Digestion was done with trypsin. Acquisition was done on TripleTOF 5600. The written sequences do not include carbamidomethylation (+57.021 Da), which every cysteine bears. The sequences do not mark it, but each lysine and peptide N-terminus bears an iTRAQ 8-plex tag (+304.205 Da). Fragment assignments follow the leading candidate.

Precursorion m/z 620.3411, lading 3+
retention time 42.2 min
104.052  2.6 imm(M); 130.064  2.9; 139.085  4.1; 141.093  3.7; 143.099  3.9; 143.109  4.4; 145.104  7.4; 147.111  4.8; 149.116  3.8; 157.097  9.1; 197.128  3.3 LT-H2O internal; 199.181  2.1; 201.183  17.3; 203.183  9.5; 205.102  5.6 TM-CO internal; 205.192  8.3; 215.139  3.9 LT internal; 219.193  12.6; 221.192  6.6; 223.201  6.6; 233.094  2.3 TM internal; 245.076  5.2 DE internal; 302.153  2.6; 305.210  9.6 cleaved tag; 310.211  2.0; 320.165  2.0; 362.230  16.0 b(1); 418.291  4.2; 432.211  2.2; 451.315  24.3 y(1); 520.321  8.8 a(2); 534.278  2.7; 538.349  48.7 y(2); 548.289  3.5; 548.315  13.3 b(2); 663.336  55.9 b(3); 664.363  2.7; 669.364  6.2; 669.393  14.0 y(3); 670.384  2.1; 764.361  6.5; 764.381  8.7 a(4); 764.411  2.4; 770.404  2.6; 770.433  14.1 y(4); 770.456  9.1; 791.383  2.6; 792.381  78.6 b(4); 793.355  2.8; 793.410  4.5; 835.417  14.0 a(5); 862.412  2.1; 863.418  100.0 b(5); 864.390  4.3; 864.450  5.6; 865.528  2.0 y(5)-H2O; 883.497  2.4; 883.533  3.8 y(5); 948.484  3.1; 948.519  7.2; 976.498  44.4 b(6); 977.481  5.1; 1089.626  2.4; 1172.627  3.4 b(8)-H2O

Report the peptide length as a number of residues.
Its length is 11 residues.

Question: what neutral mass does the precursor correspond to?
1858.001 Da. Working: subtract the proton mass 1.00728 from the m/z, then multiply by 3.

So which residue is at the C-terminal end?
Lysine, K.

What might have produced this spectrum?
GWDEALLTMSK, probability 99%

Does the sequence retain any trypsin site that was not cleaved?
Missed cleavages: none.

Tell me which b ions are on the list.
b1, b2, b3, b4, b5 and b6.

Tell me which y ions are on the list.
y1, y2, y3, y4 and y5.